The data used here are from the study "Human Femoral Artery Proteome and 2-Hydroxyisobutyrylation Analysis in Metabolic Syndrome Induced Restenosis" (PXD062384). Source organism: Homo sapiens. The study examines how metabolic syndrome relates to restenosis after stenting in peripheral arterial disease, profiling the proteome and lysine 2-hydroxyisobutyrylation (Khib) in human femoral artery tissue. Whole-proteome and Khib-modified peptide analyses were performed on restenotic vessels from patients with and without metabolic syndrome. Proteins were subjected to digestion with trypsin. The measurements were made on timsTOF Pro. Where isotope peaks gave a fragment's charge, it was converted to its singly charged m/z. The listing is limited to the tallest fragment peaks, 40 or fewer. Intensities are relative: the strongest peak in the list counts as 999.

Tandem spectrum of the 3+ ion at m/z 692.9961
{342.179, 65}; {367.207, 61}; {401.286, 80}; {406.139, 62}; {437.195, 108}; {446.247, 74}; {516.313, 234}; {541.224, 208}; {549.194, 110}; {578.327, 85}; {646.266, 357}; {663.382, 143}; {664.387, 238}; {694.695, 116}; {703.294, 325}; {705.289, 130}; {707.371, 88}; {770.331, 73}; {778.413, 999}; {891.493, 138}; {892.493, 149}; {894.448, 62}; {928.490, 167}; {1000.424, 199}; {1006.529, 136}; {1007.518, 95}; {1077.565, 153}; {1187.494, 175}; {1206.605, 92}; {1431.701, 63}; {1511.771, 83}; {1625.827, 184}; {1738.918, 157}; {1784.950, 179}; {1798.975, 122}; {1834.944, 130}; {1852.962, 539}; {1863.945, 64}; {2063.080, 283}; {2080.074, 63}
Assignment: C(+119.00)APGVVGPAEADIDFDIIR, more likely than not
Assignments:
{342.179, 65} <unknown>; {367.207, 61} <unknown>; {401.286, 80} <y3>; {406.139, 62} <unknown>; {437.195, 108} <unknown>; {446.247, 74} <y7++>; {516.313, 234} <y4>; {541.224, 208} <unknown>; {549.194, 110} <unknown>; {578.327, 85} <unknown>; {646.266, 357} <b6>; {663.382, 143} <y5>; {664.387, 238} <unknown>; {694.695, 116} <unknown>; {703.294, 325} <b7>; {705.289, 130} <unknown>; {707.371, 88} <unknown>; {770.331, 73} <unknown>; {778.413, 999} <y6>; {891.493, 138} <y7>; {892.493, 149} <y7 M+1>; {894.448, 62} <unknown>; {928.490, 167} <unknown>; {1000.424, 199} <b10>; {1006.529, 136} <y8>; {1007.518, 95} <unknown>; {1077.565, 153} <y9>; {1187.494, 175} <unknown>; {1206.605, 92} <y10>; {1431.701, 63} <y13>; {1511.771, 83} <unknown>; {1625.827, 184} <unknown>; {1738.918, 157} <unknown>; {1784.950, 179} <unknown>; {1798.975, 122} <unknown>; {1834.944, 130} <unknown>; {1852.962, 539} <unknown>; {1863.945, 64} <unknown>; {2063.080, 283} <unknown>; {2080.074, 63} <unknown>